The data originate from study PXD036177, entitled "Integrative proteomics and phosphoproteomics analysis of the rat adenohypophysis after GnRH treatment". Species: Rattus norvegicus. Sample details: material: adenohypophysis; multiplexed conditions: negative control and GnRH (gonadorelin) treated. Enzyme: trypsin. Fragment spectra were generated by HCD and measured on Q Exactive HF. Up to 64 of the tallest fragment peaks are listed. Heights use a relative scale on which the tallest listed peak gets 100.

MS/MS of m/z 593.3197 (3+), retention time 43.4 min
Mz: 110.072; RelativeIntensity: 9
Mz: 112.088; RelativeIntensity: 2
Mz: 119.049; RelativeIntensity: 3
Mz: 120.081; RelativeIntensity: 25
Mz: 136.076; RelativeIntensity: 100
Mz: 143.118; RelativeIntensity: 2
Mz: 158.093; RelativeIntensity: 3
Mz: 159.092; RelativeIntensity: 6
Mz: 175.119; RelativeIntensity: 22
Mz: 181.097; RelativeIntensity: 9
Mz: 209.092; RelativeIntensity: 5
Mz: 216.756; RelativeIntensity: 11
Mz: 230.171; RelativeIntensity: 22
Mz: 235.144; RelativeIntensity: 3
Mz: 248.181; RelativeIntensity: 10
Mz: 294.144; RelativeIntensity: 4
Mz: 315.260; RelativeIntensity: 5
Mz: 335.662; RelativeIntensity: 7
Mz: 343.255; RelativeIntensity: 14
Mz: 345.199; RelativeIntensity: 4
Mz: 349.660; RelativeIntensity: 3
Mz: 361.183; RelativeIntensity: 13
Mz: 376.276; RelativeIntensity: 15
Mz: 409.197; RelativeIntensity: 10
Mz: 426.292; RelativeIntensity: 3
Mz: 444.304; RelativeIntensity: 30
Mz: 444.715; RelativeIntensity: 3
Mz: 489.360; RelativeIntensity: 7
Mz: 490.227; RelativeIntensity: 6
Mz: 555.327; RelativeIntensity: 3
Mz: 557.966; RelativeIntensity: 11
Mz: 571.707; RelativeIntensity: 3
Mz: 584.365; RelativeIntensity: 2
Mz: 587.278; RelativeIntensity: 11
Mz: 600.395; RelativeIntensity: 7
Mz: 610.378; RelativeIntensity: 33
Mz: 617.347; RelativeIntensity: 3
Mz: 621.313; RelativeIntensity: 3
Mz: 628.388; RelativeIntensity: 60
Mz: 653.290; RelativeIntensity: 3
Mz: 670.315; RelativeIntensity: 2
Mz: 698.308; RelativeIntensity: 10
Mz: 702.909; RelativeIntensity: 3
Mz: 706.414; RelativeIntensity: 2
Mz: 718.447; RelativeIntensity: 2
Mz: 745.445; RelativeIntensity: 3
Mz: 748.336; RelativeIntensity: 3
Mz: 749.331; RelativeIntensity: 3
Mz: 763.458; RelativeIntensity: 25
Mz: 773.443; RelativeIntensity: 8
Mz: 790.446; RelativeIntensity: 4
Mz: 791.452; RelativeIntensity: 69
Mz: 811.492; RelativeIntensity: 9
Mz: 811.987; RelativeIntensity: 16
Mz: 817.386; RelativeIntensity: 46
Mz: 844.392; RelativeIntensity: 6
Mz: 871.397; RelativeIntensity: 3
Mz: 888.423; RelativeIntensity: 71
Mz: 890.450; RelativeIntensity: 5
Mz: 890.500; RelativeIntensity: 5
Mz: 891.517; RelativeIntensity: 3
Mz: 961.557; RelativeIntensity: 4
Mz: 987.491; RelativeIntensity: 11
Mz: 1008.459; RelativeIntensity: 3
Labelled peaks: 175.119 is y1 +R; 361.183 is y3 +GE; 181.097 is y3++; 490.227 is y4 +E; 587.278 is y5 +P; 294.144 is y5++; 670.315 is y6 +T[-18.0106]; 335.662 is y6++; 817.386 is y7 +F; 409.197 is y7++; 888.423 is y8 +A; 444.715 is y8++; 987.491 is y9 +V; 343.255 is b1 +[+229.1629]-I; 444.304 is b2 +T; 628.388 is b4 +PS; 791.452 is b5 +Y; 961.557 is b7 +VA; 158.093 is y1-NH3; 653.290 is y6-NH3; 871.397 is y8-NH3; 426.292 is b2-H2O; 610.378 is b4-H2O; 773.443 is b5-H2O; 315.260 is a1; 600.395 is a4; 763.458 is a5; 112.088 is imm(R-NH3); 120.081 is imm(F); 136.076 is imm(Y); 230.171 is cleaved tag
Proposed sequence: [+229.1629]-ITPSYVAFT[-18.0106]PEGER
Confidence in the match: 90%
Next best: -
Modifications: a TMT 6/10/11-plex tag on the N-terminus and dehydration on T9
Elemental formula: C79[13C]4H125N18[15N]O24
Calculated mass: 1776.9249 Da
Intensity explained: 78%
Cleavages seen: 11 of 13
Protein match: Endoplasmic reticulum chaperone BiP (Hspa5, P06761)
Taxon: Rattus norvegicus
Neutral mass: 1776.937 Da
Stretches of unproven order: P3-S4, G12-E13